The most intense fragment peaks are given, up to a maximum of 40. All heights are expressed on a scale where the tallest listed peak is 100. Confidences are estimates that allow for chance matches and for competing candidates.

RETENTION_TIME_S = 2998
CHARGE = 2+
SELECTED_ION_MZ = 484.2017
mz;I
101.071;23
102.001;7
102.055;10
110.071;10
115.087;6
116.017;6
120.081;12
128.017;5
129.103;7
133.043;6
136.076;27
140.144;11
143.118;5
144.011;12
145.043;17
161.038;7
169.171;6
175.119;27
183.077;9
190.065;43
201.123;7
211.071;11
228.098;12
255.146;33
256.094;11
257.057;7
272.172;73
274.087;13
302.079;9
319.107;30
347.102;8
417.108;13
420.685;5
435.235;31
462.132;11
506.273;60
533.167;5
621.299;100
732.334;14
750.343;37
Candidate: [Carbamidomethyl]-C[Carbamidomethyl]EDAYPR, 0.75 or none of these, 0.25
What each peak is: 102.055 -> imm E, 133.043 -> imm C(cam), 136.076 -> imm Y, 175.119 -> y1, 190.065 -> a1, 255.146 -> y2-NH3, 272.172 -> y2, 319.107 -> a2, 347.102 -> b2, 435.235 -> y3, 462.132 -> b3, 506.273 -> y4, 533.167 -> b4, 621.299 -> y5, 732.334 -> y6-H2O, 750.343 -> y6

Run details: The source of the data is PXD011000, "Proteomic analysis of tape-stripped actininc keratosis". Source organism: Homo sapiens. The study evaluates tape stripping of the stratum corneum as a non-invasive way to profile the skin proteome in actinic keratosis. Tape strips from lesional and normal skin of five patients were analysed by label-free LC-MS/MS, each in two technical replicate injections. Conditions of this sample: material: skin stratum corneum (tape strip); clinical group: normal skin. Enzyme: trypsin. Acquisition details: instrument Q Exactive, fragmentation HCD.